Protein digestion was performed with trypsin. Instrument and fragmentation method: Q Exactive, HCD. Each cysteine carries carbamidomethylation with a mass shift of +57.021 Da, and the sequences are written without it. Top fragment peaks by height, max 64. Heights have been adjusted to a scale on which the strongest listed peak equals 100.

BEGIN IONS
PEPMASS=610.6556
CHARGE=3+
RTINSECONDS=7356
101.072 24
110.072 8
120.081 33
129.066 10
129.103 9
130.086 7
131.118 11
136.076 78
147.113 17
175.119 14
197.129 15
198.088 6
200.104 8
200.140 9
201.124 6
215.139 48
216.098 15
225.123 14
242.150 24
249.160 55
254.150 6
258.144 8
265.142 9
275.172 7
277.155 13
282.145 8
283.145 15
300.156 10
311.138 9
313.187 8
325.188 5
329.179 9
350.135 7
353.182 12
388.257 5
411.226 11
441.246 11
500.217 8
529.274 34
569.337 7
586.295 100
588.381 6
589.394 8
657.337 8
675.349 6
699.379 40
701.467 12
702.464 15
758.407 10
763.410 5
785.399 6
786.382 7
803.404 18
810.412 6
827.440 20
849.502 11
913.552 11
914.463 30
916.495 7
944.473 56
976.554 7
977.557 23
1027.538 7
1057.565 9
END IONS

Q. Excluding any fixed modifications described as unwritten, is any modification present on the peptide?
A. Negative.

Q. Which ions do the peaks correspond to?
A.
- y(1), 175.119
- y(4), 529.274
- y(4) 2+, 265.142
- y(5), 586.295
- y(6), 699.379
- y(7), 827.440
- y(8), 914.463
- b(2), 242.150
- b(3), 313.187
- b(4), 441.246
- b(6), 675.349
- b(7), 803.404
- b(8), 916.495
- y(7)-NH3, 810.412
- b(2)-NH3, 225.123
- b(6)-H2O, 657.337
- b(7)-H2O, 785.399
- b(7)-NH3, 786.382
- Q immonium, 101.072
- F immonium, 120.081

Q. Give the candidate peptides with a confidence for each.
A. {"LQAQFSQLSQLGPQER": "near certain, 99%"}

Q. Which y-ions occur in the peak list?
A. y1, y4, y5, y6, y7 and y8.

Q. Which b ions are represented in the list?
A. b2, b3, b4, b6, b7 and b8.